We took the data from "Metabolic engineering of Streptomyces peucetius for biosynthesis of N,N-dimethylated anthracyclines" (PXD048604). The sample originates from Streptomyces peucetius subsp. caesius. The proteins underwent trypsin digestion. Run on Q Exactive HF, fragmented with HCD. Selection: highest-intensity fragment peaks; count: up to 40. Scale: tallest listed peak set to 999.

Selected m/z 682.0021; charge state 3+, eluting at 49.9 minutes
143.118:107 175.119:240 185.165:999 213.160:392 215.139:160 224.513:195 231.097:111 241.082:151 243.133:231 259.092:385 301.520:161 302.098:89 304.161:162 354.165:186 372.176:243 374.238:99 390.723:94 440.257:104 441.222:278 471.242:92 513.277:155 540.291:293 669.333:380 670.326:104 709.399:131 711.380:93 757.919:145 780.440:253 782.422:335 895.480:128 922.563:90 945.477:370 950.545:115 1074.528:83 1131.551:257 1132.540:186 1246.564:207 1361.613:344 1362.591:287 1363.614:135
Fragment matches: 175.12 = y1, 185.17 = a2, 213.16 = b2, 215.14 = int(IE-CO), 231.10 = int(EE-CO), 241.08 = int(EE-H2O), 243.13 = int(IE), 259.09 = int(EE), 302.10 = int(DGE), 304.16 = y2, 354.17 = int(IEE-H2O), 372.18 = int(IEE), 441.22 = y3, 471.24 = b4, 540.29 = y4, 669.33 = y5, 782.42 = y6, 945.48 = y7, 1074.53 = y8, 1131.55 = y9, 1246.56 = y10, 1361.61 = y11
Proposed sequence: VIEELVDDGEYLEVHER
Assignment confidence: fair, 70%
Competing matches: VIEEIVDDGEYLEVHER - speculative, 25%
The sequence fits with Ile and with Leu.